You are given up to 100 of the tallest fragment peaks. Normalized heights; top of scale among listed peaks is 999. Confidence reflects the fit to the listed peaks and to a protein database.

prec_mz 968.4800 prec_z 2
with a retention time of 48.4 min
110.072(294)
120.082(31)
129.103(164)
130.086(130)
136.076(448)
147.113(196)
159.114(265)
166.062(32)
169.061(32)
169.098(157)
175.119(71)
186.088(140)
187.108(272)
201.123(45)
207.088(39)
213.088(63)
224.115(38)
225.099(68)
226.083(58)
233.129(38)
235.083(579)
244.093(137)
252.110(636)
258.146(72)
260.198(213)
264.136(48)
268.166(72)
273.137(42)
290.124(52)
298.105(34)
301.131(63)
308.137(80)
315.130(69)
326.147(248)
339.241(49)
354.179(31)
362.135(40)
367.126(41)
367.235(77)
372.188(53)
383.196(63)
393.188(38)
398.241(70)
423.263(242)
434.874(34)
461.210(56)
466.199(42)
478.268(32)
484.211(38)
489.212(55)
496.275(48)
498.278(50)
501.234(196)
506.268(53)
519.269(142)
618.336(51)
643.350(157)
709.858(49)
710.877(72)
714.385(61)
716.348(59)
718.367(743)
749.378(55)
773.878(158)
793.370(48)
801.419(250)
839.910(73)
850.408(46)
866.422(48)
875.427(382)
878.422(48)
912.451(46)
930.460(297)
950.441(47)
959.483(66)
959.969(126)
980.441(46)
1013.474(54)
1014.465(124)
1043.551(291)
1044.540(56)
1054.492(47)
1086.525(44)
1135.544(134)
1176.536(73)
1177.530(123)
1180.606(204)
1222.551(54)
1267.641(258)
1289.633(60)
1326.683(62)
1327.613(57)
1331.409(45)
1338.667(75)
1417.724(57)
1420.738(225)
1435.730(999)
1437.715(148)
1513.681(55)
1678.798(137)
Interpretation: SVANEPASHLESAGYYLK, probability 99%
PTMs: none | Formula: C86H130N22O29 | Precursor error: +4.2 ppm | Share of listed intensity explained: 63% | Cleavages seen: 15 of 17 | From protein: Beta-glucuronidase (GUSB, P08236) | Residues: 447-464 | Measured neutral mass: 1934.945 Da
Annotation: 110.072 immonium H, 129.103 y(1)-H2O, 130.086 y(1)-NH3, 136.076 immonium Y, 147.113 y(1), 159.114 a(2), 169.098 b(2)-H2O, 186.088 internal AN, 187.108 b(2), 207.088 internal SH-H2O, 225.099 internal SH, 226.083 internal NE-H2O, 244.093 internal NE, 258.146 b(3), 260.198 y(2), 315.130 internal ANE, 354.179 b(4)-H2O, 372.188 b(4), 393.188 internal PASH, 423.263 y(3), 484.211 b(5)-NH3, 501.234 b(5), 643.350 y(5), 709.858 y(13)-NH3++, 714.385 y(6), 718.367 y(13)++, 773.878 y(14)-H2O++, 801.419 y(7), 839.910 y(15)++, 866.422 y(16)-H2O++, 875.427 y(16)++, 912.451 y(8)-H2O, 930.460 y(8), 959.483 precursor-H2O++, 959.969 precursor-NH3++, 1043.551 y(9), 1135.544 b(11), 1180.606 y(10), 1267.641 y(11), 1338.667 y(12), 1417.724 y(13)-H2O, 1435.730 y(13), 1513.681 b(15), 1678.798 y(15)

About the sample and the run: The sample under study is from Homo sapiens. Fragmentation technique: HCD.